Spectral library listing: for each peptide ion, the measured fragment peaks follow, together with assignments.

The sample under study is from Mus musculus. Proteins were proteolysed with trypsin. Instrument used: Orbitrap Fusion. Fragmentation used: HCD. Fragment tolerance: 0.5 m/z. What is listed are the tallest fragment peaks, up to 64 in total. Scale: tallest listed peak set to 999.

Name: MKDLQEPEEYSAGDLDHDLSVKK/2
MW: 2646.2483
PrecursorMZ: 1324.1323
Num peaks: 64
129.2 151 y1-H2O
175.1 152
201.0 54
229.1 57
260.2 55 b2
272.2 124
275.3 101 y2
356.2 70 y3-H2O
357.2 103 b3-H2O
371.2 51
374.2 54 y3
375.3 112 b3
385.3 100
461.3 139 y4
486.3 123
488.3 93 b4
571.2 65
574.4 243 y5
599.3 82 b5-NH3
615.2 62
616.3 236 b5
634.3 56
642.3 99
689.4 142 y6
700.5 109
727.4 70 b6-H2O
728.4 128 b6-NH3
745.4 512 b6
746.5 109 b6 iso1
799.7 58
815.7 671
816.5 261
826.5 379 y7
827.4 102 y7 iso1
839.5 72
842.4 89 b7
901.5 113
941.5 114 y8
945.8 78
951.9 172 y17²⁺
962.6 109
971.5 128 b8
1046.8 380
1047.6 203
1054.6 234 y9
1064.7 98
1071.8 194
1094.1 98 b19²⁺
1128.6 139
1137.7 345
1149.3 467
1178.6 142
1187.4 323 b21²⁺
1194.7 223 y21²⁺
1204.7 265
1205.8 192
1226.7 129 y11
1251.3 385 b22²⁺
1260.3 190
1263.7 125 b10
1309.3 478
1315.4 999 parent-H2O²⁺
1339.8 194
1423.7 60
How sure: 0.99

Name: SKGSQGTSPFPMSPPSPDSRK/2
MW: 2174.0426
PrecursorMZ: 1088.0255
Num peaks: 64
129.1 94 y1-H2O
175.2 38
262.1 52
272.1 62
325.3 32
339.1 34
390.2 328 y3
391.3 57 y3 iso1
396.3 39
471.2 36 b5-NH3
482.2 34
488.2 68
500.2 29
532.2 29
544.3 32
545.3 48 b6
558.9 41
602.4 128 y5
629.4 42 b7-NH3
642.4 36
646.5 73 b7
680.4 44
689.4 44 y6
701.5 116
733.5 157 b8
738.0 100
755.5 93
785.5 87
786.4 106 y7
849.6 85
850.4 66
857.8 103
883.5 665 y8
884.5 294 y8 iso1
891.3 72
909.7 999
910.6 181
922.2 382
970.6 191 y9
977.5 207 b10
980.9 285 y19²⁺
1024.6 382
1038.9 357
1079.4 799 parent-H2O²⁺
1080.2 308
1132.6 135
1133.6 98
1177.3 45
1178.1 55
1198.6 381 y11
1199.7 262 y11 iso1
1205.7 74 b12
1274.5 82 b13-H2O
1275.5 65
1286.9 79
1292.6 266 b13
1293.7 219 b13 iso1
1345.7 63 y12
1402.8 60
1442.8 148 y13
1443.7 149 y13 iso1
1444.8 75
1447.9 71
1448.8 89
How sure: 0.99

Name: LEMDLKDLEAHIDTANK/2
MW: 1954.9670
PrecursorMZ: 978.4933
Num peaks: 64
129.1 638 y1-H2O
136.1 813
147.1 203 y1
213.2 353
215.2 348 a2
243.1 756 b2
244.1 327
261.1 307 y2
288.1 372
306.1 208
332.2 277 y3
342.1 332
357.2 185 b3-NH3
358.1 167
433.3 532 y4
434.2 167 y4 iso1
471.3 329
489.2 752 b4
490.1 202 b4 iso1
491.2 423
548.3 542 y5
574.3 238 a5
586.3 220
602.3 301 b5
620.3 260
661.4 309 y6
678.0 310 y12²⁺
725.7 199
734.6 586 y13²⁺
762.6 167 b13²⁺
783.4 378
792.3 233 y14²⁺
798.4 349 y7
845.4 367 b7
848.7 340
857.6 679 y15²⁺
858.7 333
869.5 508 y8
898.4 469
905.7 593 b16²⁺
969.8 999 parent-H2O²⁺
970.7 501
998.5 460 y9
1061.5 246
1062.5 235
1072.6 191
1084.8 167
1088.6 161
1097.3 184
1111.6 400 y10
1112.6 231 y10 iso1
1158.6 189 b10
1176.5 277
1177.6 225
1191.8 179
1208.7 223 y11-H2O
1210.5 241
1226.6 804 y11
1227.6 614 y11 iso1
1295.7 286 b11
1296.6 278 b11 iso1
1307.6 157
1354.7 430 y12
1355.7 289 y12 iso1
How sure: 0.99